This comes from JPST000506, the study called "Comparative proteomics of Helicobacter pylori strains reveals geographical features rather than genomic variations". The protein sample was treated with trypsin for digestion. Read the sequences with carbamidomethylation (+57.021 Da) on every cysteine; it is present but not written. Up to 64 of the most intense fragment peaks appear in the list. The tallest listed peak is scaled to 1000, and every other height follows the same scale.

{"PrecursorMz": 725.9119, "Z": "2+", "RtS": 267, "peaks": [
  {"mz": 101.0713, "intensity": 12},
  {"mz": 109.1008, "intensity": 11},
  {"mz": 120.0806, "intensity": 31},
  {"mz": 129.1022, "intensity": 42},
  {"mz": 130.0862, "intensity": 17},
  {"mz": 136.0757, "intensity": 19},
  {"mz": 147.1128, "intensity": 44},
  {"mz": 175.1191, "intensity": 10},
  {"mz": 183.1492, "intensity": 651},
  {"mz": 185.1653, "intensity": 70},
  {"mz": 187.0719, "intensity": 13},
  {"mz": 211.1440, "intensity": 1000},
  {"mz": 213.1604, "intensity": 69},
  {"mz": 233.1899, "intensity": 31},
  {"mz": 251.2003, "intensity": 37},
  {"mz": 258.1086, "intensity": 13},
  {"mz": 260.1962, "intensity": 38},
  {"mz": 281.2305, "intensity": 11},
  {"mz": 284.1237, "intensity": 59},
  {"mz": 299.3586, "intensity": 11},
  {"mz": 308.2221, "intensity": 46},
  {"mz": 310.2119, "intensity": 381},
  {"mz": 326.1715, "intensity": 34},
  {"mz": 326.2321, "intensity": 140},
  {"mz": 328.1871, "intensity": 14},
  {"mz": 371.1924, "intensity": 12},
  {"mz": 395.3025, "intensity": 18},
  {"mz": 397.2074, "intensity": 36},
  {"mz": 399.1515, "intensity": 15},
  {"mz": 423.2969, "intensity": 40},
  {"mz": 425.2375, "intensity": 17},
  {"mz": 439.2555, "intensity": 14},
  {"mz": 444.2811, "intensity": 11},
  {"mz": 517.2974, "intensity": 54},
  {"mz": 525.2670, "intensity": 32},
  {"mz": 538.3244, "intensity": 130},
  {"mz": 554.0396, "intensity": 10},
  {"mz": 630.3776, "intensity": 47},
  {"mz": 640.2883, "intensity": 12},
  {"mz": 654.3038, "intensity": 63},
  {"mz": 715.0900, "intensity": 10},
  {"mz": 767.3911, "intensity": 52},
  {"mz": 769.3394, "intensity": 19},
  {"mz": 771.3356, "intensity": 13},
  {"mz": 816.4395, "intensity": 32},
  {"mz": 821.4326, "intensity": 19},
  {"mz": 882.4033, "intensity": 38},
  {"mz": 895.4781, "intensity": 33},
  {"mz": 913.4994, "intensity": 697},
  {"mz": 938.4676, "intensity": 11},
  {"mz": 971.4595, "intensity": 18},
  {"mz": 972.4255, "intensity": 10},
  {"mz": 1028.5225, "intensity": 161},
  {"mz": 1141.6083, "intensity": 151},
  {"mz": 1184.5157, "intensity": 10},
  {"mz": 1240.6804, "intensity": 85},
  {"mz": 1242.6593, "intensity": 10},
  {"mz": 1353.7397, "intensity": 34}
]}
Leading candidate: PLVLDPGEIQELK
How sure: 0.99
Monoisotopic mass: 1449.8079 Da
Bond coverage: 9 of 12
Peak assignments:
  101.0713 imm(Q)
  129.1022 y1-H2O
  130.0862 y1-NH3
  147.1128 y1
  183.1492 a2
  185.1653 internal LV-CO
  187.0719 internal GE
  211.1440 b2
  213.1604 internal LV
  258.1086 internal QE
  260.1962 y2
  284.1237 internal PGE
  310.2119 b3
  326.1715 internal LDP
  328.1871 internal VLD
  371.1924 internal EIQ
  395.3025 a4
  397.2074 internal PGEI
  399.1515 internal DPGE
  423.2969 b4
  425.2375 internal VLDP
  517.2974 y4
  525.2670 internal PGEIQ
  538.3244 b5
  630.3776 y5
  654.3038 internal PGEIQE
  816.4395 y7
  821.4326 b8
  895.4781 y8-H2O
  913.4994 y8
  1028.5225 y9
  1141.6083 y10
  1240.6804 y11